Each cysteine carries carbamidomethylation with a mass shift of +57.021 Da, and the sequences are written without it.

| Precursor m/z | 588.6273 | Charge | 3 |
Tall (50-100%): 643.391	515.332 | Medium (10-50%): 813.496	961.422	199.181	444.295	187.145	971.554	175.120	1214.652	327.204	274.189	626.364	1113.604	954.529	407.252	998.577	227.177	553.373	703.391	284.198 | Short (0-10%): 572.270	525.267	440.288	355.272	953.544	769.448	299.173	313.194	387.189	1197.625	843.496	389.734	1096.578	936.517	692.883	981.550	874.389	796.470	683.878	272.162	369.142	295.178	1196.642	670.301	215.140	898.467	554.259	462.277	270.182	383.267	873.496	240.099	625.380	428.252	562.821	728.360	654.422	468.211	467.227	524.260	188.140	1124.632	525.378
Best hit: QQEVVCM(ox)K(ac)NPFK(ac)R
Estimated confidence: low
Peak labels: y1 at 175.12; y5 at 703.39; b3-17 at 369.14; y4(2+) at 295.18; y6 at 873.50; b2-17 at 240.10; b4-17 at 468.21; b4-18 at 467.23

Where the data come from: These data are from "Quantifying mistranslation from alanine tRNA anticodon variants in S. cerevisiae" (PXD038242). The sample analysed here came from Saccharomyces cerevisiae. Sample details: material: cells; medium: medium lacking leucine and uracil. Proteolysis: trypsin. Instrument = Orbitrap Eclipse; fragmentation = HCD.